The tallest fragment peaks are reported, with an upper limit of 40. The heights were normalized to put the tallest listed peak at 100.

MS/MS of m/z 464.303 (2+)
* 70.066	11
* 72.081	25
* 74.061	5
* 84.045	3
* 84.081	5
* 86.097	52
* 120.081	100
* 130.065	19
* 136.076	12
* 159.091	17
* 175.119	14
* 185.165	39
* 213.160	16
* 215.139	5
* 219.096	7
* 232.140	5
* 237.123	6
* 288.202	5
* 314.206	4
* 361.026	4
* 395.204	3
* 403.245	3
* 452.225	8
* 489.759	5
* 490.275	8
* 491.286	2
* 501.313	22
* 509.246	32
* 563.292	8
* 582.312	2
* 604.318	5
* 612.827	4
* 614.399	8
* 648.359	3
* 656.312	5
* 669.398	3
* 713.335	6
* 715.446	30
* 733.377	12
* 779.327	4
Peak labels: [(175.12, "y1 +R"), (288.20, "y2 +L"), (501.31, "y5 +GGV"), (614.40, "y6 +L"), (715.45, "y7 +T"), (213.16, "b2 +LV"), (314.21, "b3 +T"), (185.17, "a2"), (215.14, "int(TL)"), (72.08, "imm. V"), (74.06, "imm. T"), (86.10, "imm. L/I")]
Suggested sequence: LVTLGGVLR
Conf.: very high
Mods: none; Explained intensity: 43%; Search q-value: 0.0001; Order not shown by the fragments: L1-V2, G5-V7
Likely also present: RVFSWGFGGYGR/3 at m/z 463.57, with y2 232.14, y3 395.20, b3 403.25, y4 452.23, b4 490.28, y5 509.25, y6 656.31, y7 713.34, b6 733.38

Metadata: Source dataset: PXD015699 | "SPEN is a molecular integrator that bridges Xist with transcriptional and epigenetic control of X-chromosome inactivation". The sample originates from Mus musculus. Recorded for this sample: material: nuclear extract; extract: GFP-trap immunoprecipitate. Proteins were digested with trypsin. Instrument: Q Exactive HF-X (fragmentation by HCD).